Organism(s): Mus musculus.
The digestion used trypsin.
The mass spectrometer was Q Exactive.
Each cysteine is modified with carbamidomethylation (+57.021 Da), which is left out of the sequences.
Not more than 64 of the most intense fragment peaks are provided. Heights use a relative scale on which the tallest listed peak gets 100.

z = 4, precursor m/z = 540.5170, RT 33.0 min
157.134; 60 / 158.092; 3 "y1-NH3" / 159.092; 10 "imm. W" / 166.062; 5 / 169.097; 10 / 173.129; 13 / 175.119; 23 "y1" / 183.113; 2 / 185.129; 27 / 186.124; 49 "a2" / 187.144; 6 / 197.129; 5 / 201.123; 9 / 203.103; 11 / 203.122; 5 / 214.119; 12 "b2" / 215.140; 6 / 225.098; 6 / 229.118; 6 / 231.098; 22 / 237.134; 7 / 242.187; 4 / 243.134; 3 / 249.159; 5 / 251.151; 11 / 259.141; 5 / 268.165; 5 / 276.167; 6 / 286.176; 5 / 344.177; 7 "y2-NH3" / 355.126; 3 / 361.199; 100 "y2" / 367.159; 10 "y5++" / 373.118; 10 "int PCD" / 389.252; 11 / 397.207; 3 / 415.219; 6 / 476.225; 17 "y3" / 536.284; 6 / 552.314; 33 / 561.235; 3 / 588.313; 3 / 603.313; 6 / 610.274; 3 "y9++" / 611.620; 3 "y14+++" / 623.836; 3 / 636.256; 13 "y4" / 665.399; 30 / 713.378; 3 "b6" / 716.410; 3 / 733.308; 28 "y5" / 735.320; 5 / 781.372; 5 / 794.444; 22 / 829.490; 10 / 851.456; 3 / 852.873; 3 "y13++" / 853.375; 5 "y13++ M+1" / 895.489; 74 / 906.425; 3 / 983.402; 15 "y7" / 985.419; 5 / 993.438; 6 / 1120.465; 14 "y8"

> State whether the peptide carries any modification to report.
Negative.

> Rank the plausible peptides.
NVLKEENIVHSYPCDWR
Confidence in the match: confident
Runners-up: none

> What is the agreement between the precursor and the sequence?
Calculated m/z: 540.5139; error: +5.7 ppm.

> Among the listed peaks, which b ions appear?
b2 and b6.